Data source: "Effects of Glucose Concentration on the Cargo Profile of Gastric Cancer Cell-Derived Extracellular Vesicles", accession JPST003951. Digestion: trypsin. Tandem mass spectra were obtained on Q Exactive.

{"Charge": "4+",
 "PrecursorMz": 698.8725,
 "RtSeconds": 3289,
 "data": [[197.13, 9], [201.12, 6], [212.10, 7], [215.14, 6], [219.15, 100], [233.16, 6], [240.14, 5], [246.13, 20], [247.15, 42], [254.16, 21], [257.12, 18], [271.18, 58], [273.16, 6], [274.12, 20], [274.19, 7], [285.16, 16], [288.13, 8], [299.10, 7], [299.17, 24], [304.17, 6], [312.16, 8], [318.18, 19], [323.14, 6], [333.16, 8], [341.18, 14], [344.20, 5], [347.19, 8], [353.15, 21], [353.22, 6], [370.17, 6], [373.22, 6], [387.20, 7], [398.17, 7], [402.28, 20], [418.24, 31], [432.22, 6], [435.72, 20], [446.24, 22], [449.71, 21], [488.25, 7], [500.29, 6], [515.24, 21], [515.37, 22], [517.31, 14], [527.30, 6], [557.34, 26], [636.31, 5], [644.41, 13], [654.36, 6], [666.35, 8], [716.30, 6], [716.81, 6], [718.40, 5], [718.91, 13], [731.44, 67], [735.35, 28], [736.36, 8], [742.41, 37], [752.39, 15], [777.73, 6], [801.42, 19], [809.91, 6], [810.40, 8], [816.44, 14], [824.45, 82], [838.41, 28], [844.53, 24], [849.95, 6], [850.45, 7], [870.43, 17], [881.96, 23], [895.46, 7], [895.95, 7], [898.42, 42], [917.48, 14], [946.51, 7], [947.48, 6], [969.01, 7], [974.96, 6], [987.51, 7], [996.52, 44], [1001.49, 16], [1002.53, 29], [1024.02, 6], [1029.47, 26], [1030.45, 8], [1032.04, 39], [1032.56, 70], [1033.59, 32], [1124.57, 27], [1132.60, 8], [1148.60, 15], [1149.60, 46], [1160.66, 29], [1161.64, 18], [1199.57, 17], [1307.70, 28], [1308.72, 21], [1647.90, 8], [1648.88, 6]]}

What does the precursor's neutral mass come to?
Mass (neutral) 2791.461 Da, computed as (m/z − 1.00728) × 4.

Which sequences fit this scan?
  GAGLFVGQAGTADPDKFQGMISELKVR [very strong, 99%]

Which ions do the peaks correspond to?
257.12 → int. GQA
271.18 → a4
274.19 → y2
285.16 → int. VGQ
299.17 → b4
304.17 → int. FVG
318.18 → int. GLF
333.16 → int. FQG
341.18 → int. PDK
402.28 → y3
418.24 → a5
432.22 → int. FVGQ
446.24 → b5
488.25 → int. PDKF
515.37 → y4
527.30 → b6-H2O
644.41 → y5
654.36 → y11++
718.40 → y12++
731.44 → y6
801.42 → b9
824.45 → y14++
844.53 → y7
881.96 → y15++
917.48 → y16++
974.96 → b20++
987.51 → y18-H2O++
996.52 → y18++
1032.04 → y19++
1124.57 → y21++
1160.66 → y10
1307.70 → y11
1647.90 → y14

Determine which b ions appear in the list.
b4, b5, b9 and b20.